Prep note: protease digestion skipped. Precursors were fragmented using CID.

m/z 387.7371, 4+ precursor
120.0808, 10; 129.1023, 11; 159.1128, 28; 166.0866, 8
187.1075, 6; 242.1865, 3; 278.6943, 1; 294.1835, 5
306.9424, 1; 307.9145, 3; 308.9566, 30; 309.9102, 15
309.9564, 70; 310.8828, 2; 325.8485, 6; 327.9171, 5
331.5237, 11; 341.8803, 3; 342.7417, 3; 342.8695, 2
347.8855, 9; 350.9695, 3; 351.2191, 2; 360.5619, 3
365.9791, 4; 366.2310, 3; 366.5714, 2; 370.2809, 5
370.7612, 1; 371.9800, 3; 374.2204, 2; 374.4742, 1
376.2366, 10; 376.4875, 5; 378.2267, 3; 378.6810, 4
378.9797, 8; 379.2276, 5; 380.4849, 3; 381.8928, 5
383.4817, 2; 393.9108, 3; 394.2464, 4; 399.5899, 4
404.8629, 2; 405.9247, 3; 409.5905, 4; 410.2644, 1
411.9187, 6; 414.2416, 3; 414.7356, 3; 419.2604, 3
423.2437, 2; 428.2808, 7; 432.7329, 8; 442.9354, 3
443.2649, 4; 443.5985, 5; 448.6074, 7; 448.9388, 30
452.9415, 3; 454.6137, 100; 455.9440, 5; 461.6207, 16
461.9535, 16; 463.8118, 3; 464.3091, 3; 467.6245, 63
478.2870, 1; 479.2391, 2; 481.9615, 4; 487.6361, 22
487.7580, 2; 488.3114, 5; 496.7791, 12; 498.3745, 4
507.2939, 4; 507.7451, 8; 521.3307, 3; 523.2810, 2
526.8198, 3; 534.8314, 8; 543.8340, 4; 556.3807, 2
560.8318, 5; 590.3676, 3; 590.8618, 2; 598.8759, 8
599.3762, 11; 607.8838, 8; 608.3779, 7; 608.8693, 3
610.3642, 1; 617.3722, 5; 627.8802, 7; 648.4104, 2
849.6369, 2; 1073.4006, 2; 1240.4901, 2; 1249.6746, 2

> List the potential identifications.
SVKIKKNKDNVKF
Reliability: confident, 99%

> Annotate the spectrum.
y1: 166.0866
y2: 294.1835
y4: 507.2939
y7++: 432.7329
y8++: 496.7791
y8+++: 331.5237
y9++: 560.8318
y9+++: 374.2204
y10++: 617.3722
y10+++: 411.9187
y11+++: 454.6137
y12+++: 487.6361
y12++++: 365.9791
b2: 187.1075
b5: 556.3807
b5++: 278.6943
b6++: 342.7417
b8++: 463.8118
b9++: 521.3307
b9+++: 347.8855
b11++: 627.8802
b12+++: 461.6207
a2: 159.1128
precursor-NH3++++: 383.4817
int(KIK): 370.2809
int(KIKK): 498.3745
Imm-F: 120.0808
y12++++ isotope: 366.2310
b12+++ isotope: 461.9535
b8++ isotope: 464.3091